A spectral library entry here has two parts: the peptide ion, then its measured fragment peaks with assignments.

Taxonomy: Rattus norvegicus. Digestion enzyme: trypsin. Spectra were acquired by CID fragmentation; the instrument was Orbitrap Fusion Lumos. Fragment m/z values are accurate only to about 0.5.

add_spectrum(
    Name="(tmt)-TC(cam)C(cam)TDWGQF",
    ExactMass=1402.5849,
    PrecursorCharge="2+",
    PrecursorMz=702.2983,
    msms=[(334.1,12,"y_3-NH3"),(351.1,10,"y_3"),(372.2,15),(376.2,19),(487.3,8),(500.3,9),(504.2,9),(513.3,19),(518.2,14),(527.2,84),(537.3,14,"y_4"),(546.6,13),(552.0,24),(554.9,8),(555.8,47),(564.3,14),(571.3,19),(586.7,11),(588.3,13),(589.4,40),(594.3,11),(601.6,8),(603.6,14),(604.4,13),(609.3,9),(610.9,24),(616.3,12),(619.7,56),(631.2,20),(636.8,9),(639.7,12),(641.8,16),(643.8,10),(645.3,8),(651.4,24,"b_3"),(652.2,23),(657.0,8),(663.6,9),(668.8,10),(674.5,25),(675.5,9),(679.9,8),(681.1,55),(684.4,43),(685.4,17),(686.5,12),(687.3,20),(689.4,9),(690.4,15),(693.3,70,"parent-H2O^2+"),(695.1,10),(696.2,9),(744.6,14),(752.3,24,"b_4"),(753.4,22),(778.3,10),(810.1,9),(851.5,11),(852.5,10),(854.1,13),(867.3,77,"b_5"),(1010.6,9),(1053.4,100,"b_6"),(1110.5,16,"b_7")]
)
How sure: 99%

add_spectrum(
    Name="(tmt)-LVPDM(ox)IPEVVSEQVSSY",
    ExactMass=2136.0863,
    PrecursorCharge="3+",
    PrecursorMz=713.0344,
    msms=[(269.1,7,"y_2"),(356.2,8,"y_3"),(360.1,5),(376.2,8),(401.2,4),(442.3,17,"b_2"),(443.3,6,"b_2 iso1"),(457.9,13,"b_6^2+"),(489.4,6),(513.3,7),(521.3,9),(547.1,6),(583.2,7,"y_5"),(594.6,30),(600.2,6),(603.5,5),(612.6,11),(613.8,31),(618.1,7),(620.5,25,"b_9^2+"),(630.6,5),(641.0,8),(646.9,23),(647.8,4),(654.5,5,"b_4"),(656.7,5),(663.8,11),(669.3,5),(669.9,25,"b_10^2+"),(670.5,23),(677.5,7),(695.3,20,"y_6-NH3"),(696.5,8),(699.3,6),(701.2,32),(704.3,21),(769.3,5),(799.3,9,"y_7"),(800.3,4,"y_7 iso1"),(801.4,18,"b_5"),(802.4,7,"b_5 iso1"),(842.3,5),(868.3,5),(891.7,100,"b_14^2+"),(892.6,13),(898.5,10,"y_8"),(914.5,52,"b_6"),(915.5,17,"b_6 iso1"),(926.1,9,"b_15-H2O^2+"),(935.3,27,"b_15^2+"),(936.2,5),(937.4,6),(960.8,16),(964.2,5),(969.4,19,"b_16-H2O^2+"),(970.1,28),(978.9,12,"b_16^2+"),(996.5,6),(1024.5,4),(1050.4,5),(1083.6,4),(1223.6,11,"y_11"),(1224.6,7,"y_11 iso1"),(1338.8,7,"b_10")]
)
How sure: 95%